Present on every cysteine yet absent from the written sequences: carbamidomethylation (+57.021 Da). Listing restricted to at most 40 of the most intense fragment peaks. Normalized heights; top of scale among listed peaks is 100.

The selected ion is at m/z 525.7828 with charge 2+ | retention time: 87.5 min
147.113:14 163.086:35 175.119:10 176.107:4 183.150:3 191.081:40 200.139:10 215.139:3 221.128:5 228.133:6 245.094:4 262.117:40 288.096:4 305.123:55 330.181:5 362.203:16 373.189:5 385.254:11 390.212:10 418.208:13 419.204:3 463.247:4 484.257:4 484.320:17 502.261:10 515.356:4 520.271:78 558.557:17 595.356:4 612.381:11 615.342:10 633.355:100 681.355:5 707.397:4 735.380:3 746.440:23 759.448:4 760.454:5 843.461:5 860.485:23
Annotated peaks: y1 +K (147.113); y3 +NT (362.203); y4 +T (463.247); y5 +G (520.271); y6 +L (633.355); y7 +I (746.440); y8 +N (860.485); b1 +[Carbamyl]-F (191.081); b2 +N (305.123); b3 +I (418.208); y5-H2O (502.261); y6-H2O (615.342); y8-NH3 (843.461); b2-NH3 (288.096); a1 (163.086); a3 (390.212); int(NI-CO) (200.139); int(NI) (228.133)
Peptide: [Carbamyl]-FNILGTNTK
Reliability: 0.99
Modifications: carbamylation on the N-terminus | Formula: C46H75N13O15 | Monoisotopic mass: 1049.5506 Da | Error: +0.5 ppm | Intensity explained: 73% | Bonds covered: 7 of 8 | Organism: Homo sapiens | Precursor neutral mass: 1049.551 Da

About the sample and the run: The specimen is from Homo sapiens. The sample: strain: NB4; material: cells; medium: RPMI-1640; method: label-free nanoLC-MS/MS, Q Exactive, Top10 HCD. Digestion: trypsin. These are HCD spectra.